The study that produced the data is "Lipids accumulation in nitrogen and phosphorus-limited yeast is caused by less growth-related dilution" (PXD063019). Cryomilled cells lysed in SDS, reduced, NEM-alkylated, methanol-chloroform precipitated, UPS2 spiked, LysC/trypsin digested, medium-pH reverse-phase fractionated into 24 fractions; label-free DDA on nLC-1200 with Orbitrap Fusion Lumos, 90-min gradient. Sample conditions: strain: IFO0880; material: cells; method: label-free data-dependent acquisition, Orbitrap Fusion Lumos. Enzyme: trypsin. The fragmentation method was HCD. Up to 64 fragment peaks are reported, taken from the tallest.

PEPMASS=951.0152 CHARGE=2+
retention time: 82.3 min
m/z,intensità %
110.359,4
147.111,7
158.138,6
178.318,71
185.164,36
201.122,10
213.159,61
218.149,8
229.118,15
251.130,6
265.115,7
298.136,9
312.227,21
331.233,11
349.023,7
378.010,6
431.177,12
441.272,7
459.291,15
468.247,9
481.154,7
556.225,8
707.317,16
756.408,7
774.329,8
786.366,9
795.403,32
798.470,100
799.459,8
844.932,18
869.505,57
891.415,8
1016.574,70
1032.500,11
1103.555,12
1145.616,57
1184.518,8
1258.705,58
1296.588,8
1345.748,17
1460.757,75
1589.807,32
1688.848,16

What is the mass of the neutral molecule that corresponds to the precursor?
1900.016 Da, calculated as (m/z − 1.00728) × 2.

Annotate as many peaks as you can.
147.111 y1, 185.164 a2, 201.122 y2-NH3, 213.159 b2, 218.149 y2, 229.118 VE internal, 298.136 APE internal, 312.227 b3, 331.233 y3, 431.177 VEDS internal, 441.272 b4, 459.291 y4, 468.247 PEIQ internal, 756.408 b7, 795.403 y14^2, 798.470 y7, 844.932 y15^2, 869.505 y8, 1016.574 y9, 1103.555 b10, 1145.616 y10, 1258.705 y11, 1460.757 y13, 1589.807 y14

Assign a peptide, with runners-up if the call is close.
LVVEDSLEFAPEIQIAK (99%)

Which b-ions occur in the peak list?
b2, b3, b4, b7 and b10.

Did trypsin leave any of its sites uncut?
No, none.

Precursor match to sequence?
Expected m/z 951.0169; deviation -1.8 ppm.